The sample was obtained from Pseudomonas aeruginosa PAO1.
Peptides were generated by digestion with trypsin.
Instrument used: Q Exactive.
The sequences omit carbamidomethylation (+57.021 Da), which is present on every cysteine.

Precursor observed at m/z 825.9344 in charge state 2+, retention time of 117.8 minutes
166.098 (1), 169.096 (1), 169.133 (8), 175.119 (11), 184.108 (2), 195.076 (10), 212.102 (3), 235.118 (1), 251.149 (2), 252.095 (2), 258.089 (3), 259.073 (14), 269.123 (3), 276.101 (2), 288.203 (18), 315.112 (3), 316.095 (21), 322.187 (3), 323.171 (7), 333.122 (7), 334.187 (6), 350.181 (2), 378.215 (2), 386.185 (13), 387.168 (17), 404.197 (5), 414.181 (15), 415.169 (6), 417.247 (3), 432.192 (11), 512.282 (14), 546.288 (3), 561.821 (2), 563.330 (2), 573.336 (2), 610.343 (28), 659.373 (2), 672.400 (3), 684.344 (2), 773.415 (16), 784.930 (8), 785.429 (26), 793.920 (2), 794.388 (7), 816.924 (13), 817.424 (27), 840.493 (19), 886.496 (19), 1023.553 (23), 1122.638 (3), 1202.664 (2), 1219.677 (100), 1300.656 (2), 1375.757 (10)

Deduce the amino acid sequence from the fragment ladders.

The neutral mass calculated from the precursor m/z 825.9344 and charge 2+ is 1649.854 Da.

We read the y series from the C-terminus, starting from water plus a proton (19.018):
y1 175.119: +156.101 = R
y2 288.203: +113.084 = L/I
y3 417.247: +129.044 = E
y4 546.288: +129.041 = E
y5 659.373: +113.085 = L/I
y6 773.415: +114.042 = N
y7 886.496: +113.081 = L/I
y8 1023.553: +137.057 = H
y10 1219.677: +196.124 = a gap that fits P + V (order open)
y12 1375.757: +156.080 = a gap that fits G + V (order open)
Last y -> MH+ (whole peptide): 275.10 = a gap that fits M(+15.99) + Q (order open)

We read the b series from the N-terminus, starting from a proton (1.007):
b2 276.101: +275.094 = a gap that fits M(+15.99) + Q (order open)
b3 333.122: +57.021 = G
b4 432.192: +99.070 = V

Result: <275.094>GV<196.124>HLNLEELR, incomplete where a mass is shown. Mass does not tell L from I, so L stands for either.

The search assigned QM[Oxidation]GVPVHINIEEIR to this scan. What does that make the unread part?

- QM[Oxidation]: calculated 275.094, observed 275.094
- PV: calculated 196.121, observed 196.124
The whole peptide comes to 1649.856 Da, against 1649.854 measured.

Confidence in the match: 0.99
Identified fragments:
y1 175.119
b2-CH4SO 212.102
HI internal 251.149
b2-H2O 258.089
b2-NH3 259.073
b3-CH4SO 269.123
b2 276.101
y2 288.203
b3-H2O 315.112
b3-NH3 316.095
b3 333.122
PVH internal 334.187
a4 404.197
b4-H2O 414.181
b4-NH3 415.169
y3 417.247
b4 432.192
y8 2+ 512.282
y4 546.288
y9 2+ 561.821
y10 2+ 610.343
y5 659.373
y6 773.415
parent-H2O 2+ 816.924
parent-NH3 2+ 817.424
y7 886.496
y8 1023.553
y10 1219.677
y12 1375.757